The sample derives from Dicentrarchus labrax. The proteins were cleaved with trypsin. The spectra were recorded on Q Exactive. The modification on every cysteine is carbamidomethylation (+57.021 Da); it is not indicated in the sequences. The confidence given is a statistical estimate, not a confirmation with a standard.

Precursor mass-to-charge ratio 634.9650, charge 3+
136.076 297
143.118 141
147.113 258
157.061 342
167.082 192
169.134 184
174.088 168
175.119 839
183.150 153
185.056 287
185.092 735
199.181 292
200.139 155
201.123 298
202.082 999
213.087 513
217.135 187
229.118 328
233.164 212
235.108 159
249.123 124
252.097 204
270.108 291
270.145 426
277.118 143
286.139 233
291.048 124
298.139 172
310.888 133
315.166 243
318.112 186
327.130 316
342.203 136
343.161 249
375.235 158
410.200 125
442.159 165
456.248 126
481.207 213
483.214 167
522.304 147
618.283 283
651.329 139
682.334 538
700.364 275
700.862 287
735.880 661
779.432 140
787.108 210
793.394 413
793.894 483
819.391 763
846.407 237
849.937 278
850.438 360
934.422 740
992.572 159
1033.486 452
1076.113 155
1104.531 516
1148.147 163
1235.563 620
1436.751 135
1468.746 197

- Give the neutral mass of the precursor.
  Evaluating 3 × (m/z − 1.00728) gives 1901.873 Da.

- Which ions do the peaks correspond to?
  y1 +R: 175.119
y3 +SI: 375.235
y4 +F: 522.304
y5 +C: 682.334
y6 +H: 819.391
y6^2: 410.200
y7 +D: 934.422
y8 +V: 1033.486
y9 +A: 1104.531
y10 +M: 1235.563
y10^2: 618.283
b2 +DP: 213.087
b3 +G: 270.108
b4 +G: 327.130
b5 +D: 442.159
b3-H2O: 252.097
a2: 185.092
internal-GDL: 286.139
internal-DLL: 342.203
internal-GGDL: 343.161

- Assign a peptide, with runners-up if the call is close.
  DPGGDLLMAVDHCFSIR (confidence 99%)

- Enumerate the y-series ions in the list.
  y1, y3, y4, y5, y6, y7, y8, y9 and y10.

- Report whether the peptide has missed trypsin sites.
  None present.

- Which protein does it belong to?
  Selenocysteine-specific elongation factor (eefsec, A0A8C4F7U8), residues 215 to 231.

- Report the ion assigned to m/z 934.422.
  Ion: y7. m/z: 934.422. Corresponds to the last 7 residues (DHCFSIR), charge 1+.